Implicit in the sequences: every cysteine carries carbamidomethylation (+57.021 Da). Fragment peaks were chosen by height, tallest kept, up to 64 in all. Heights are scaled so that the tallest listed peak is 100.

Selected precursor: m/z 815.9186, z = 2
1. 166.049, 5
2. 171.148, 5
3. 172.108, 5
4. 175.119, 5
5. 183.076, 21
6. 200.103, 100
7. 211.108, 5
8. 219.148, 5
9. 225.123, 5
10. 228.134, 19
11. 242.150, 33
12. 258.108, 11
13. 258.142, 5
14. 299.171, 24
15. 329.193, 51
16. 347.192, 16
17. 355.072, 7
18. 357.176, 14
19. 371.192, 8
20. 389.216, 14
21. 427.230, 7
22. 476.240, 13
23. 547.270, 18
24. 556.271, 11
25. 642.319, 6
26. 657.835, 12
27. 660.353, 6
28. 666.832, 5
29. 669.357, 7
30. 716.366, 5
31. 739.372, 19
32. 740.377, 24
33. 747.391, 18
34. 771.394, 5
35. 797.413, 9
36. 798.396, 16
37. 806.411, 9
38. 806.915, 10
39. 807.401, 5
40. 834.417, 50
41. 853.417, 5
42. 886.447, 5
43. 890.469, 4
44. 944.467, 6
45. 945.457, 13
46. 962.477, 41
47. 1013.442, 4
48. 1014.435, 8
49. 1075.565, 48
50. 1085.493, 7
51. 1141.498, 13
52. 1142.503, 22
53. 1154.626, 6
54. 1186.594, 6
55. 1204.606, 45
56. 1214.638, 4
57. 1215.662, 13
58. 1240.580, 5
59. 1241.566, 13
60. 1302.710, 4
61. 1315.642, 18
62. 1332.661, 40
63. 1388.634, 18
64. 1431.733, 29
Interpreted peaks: a2 172.108, b2-NH3 183.076, b2 200.103, internal QV 228.134, internal QE 258.108, y2-H2O 258.142, b3 299.171, y3 347.192, internal VQE 357.176, internal QEL 371.192, b4 427.230, y4 476.240, y5 547.270, b5 556.271, y12-H2O++ 657.835, y6 660.353, y12++ 666.832, b6 669.357, y13++ 716.366, y7 747.391, y14-H2O++ 771.394, b7 797.413, prec-H2O++ 806.915, prec-NH3++ 807.401, y8 834.417, y9-H2O 944.467, y9-NH3 945.457, y9 962.477, y10 1075.565, y11-H2O 1186.594, y11 1204.606, y12-NH3 1315.642, y12 1332.661, y13 1431.733
Shortlist:
1. AQVQELQSSLAEAEK - very high
Modifications: none | Calculated monoisotopic mass: 1629.8210 Da | Explained intensity: 66% | Cleavages seen: 11 of 14 | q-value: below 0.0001 | Residues the ladder does not order: A1-Q2, A13-K15
Likely co-fragmented peptide: IQFVGACNPPTDPGR/2 at m/z 814.89, with y1 175.119, b2 242.150, y3 329.193, b3 389.216, y6 642.319, y7 739.372, y8 853.417, y9 1013.442, y11 1141.498, y12 1240.580

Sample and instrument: Species of origin: Cricetulus griseus. Experimental condition: strain: CHO-K1 (monoclonal antibody producing); material: cells; medium: SFM-II; treatment: 37 °C (no shift). Cleavage enzyme: trypsin. Measured on Orbitrap Eclipse (HCD).